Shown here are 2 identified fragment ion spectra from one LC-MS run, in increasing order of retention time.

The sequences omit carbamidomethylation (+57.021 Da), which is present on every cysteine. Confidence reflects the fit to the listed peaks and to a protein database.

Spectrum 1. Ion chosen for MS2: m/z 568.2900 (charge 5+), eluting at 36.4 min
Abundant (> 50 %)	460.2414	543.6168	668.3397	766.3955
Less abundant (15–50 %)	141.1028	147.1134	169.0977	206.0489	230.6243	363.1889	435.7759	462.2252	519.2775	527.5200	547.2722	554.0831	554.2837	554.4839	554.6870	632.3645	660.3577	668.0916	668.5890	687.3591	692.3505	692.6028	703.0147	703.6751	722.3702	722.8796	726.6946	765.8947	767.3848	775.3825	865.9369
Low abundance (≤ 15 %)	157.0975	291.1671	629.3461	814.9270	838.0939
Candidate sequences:
1) APSADTARSHILEQHPHTLDLSPSEK (prob. 0.90)
Fragment annotation: y1+ = 147.1134 | y3+ = 363.1889 | y4+ = 460.2414 | y4++ = 230.6243 | y5+ = 547.2722 | y6+ = 660.3577 | y7+ = 775.3825 | y15++ = 865.9369 | y25^5 = 554.0831 | b2+ = 169.0977 | b11++ = 554.2837 | b20+++ = 726.6946 | a2+ = 141.1028

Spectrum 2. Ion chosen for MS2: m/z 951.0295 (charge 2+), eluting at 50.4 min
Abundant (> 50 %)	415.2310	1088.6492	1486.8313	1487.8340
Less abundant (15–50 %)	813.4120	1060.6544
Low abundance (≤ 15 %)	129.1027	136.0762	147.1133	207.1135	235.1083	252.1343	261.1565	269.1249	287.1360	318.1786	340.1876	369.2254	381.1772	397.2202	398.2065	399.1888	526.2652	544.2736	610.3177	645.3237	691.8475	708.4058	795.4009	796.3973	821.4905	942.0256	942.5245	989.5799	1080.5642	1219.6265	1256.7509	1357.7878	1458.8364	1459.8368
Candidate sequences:
1) (ac)-GLRPLELPAVPATEPGNK (prob. 0.99)
Fragment annotation: y1+ = 147.1133 | y2+ = 261.1565 | y3+ = 318.1786 | y4+ = 415.2310 | y5+ = 544.2736 | y6+ = 645.3237 | y8+ = 813.4120 | y11+ = 1080.5642 | b3+ = 369.2254 | b6+ = 708.4058 | b7+ = 821.4905 | b9+ = 989.5799 | b10+ = 1088.6492 | b12+ = 1256.7509 | b13+ = 1357.7878 | b14+ = 1486.8313 | y1-H2O+ = 129.1027 | y4-H2O+ = 397.2202 | y4-NH3+ = 398.2065 | y5-H2O+ = 526.2652 | y8-H2O+ = 795.4009 | a10+ = 1060.6544 | a14+ = 1458.8364 | precursor-H2O++ = 942.0256 | precursor-NH3++ = 942.5245 | int. PGN = 269.1249 | int. PLE = 340.1876 | int. PATE = 399.1888 | a14+ iso1 = 1459.8368 | b14+ iso1 = 1487.8340

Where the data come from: Derived from Homo sapiens. Proteins were cut into peptides with trypsin. Which fragmentation method? HCD.